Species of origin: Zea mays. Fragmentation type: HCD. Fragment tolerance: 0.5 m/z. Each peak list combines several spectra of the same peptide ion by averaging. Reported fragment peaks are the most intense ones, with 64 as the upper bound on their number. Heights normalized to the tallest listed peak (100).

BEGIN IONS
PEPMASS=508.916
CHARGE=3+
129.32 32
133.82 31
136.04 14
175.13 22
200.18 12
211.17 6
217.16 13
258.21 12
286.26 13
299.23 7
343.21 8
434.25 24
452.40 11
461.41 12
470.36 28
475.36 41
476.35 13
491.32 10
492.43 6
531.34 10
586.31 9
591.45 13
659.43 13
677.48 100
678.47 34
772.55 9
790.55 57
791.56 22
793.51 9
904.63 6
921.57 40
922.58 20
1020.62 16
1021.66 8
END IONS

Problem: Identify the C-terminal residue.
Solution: Lysine (K)

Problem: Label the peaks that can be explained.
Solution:
  129.32 y1-H2O
  286.26 y2-NH3
  434.25 b3
  452.40 y8-H2O++
  461.41 y8++
  475.36 y4
  476.35 y4 isotope
  586.31 b5-H2O
  659.43 y6-H2O
  677.48 y6
  678.47 y6 isotope
  772.55 y7-H2O
  790.55 y7
  791.56 y7 isotope
  904.63 y8-NH3
  921.57 y8
  922.58 y8 isotope
  1020.62 y9
  1021.66 y9 isotope

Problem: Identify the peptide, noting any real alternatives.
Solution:
#1 C(+57.02)LC(+57.02)AVMLSDTARK [0.99]

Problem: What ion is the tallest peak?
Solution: The peak at m/z 677.48 is y6: the last 6 residues (SDTARK), charge 1+.

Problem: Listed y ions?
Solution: y4, y6, y7, y8 and y9.

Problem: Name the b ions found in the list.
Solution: b3.